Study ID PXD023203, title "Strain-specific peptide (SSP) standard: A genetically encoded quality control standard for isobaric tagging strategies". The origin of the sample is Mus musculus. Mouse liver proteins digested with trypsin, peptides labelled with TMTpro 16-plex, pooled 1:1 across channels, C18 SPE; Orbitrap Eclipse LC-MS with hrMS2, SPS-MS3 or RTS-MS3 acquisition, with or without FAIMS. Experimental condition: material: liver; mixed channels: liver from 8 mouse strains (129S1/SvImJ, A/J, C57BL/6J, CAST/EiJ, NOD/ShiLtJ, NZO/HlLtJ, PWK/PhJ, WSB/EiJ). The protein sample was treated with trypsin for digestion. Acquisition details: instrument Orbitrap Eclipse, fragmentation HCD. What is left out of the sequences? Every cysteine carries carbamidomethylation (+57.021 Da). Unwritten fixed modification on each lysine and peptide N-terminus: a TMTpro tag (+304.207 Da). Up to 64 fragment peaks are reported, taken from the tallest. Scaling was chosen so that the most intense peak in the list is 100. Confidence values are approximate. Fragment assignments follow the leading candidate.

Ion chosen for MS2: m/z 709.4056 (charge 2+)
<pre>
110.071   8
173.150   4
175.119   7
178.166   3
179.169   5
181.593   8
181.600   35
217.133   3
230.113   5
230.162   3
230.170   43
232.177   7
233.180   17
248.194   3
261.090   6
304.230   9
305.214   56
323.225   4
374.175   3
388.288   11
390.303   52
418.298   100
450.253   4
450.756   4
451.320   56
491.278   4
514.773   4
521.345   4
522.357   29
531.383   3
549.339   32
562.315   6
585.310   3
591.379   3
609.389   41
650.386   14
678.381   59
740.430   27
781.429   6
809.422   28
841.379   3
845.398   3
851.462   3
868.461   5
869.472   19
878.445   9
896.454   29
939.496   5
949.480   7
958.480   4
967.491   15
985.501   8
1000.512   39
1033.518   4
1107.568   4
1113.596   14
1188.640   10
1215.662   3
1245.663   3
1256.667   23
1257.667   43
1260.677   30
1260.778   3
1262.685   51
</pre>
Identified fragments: 451.320 y_1+ | 522.357 y_2+ | 609.389 y_3+ | 740.430 y_4+ | 869.472 y_5+ | 1000.512 y_6+ | 418.298 b_1+ | 549.339 b_2+ | 678.381 b_3+ | 809.422 b_4+ | 896.454 b_5+ | 967.491 b_6+ | 591.379 y_3-H2O+ | 851.462 y_5-H2O+ | 878.445 b_5-H2O+ | 949.480 b_6-H2O+ | 390.303 a_1+ | 521.345 a_2+ | 650.386 a_3+ | 781.429 a_4+ | 868.461 a_5+ | 939.496 a_6+ | 261.090 internal ME | 305.214 cleaved tag
Proposed peptides:
1. IMEMSAK [very strong, 99%]
Theoretical neutral mass: 1416.7966 Da
Precursor mass error: +0.0 ppm
Cleavages seen: 6 of 6
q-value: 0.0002
Protein match: 4-trimethylaminobutyraldehyde dehydrogenase (Aldh9a1, Q9JLJ2)
Protein positions: 240-246
Taxon: Mus musculus
Residues whose order the peaks leave open: none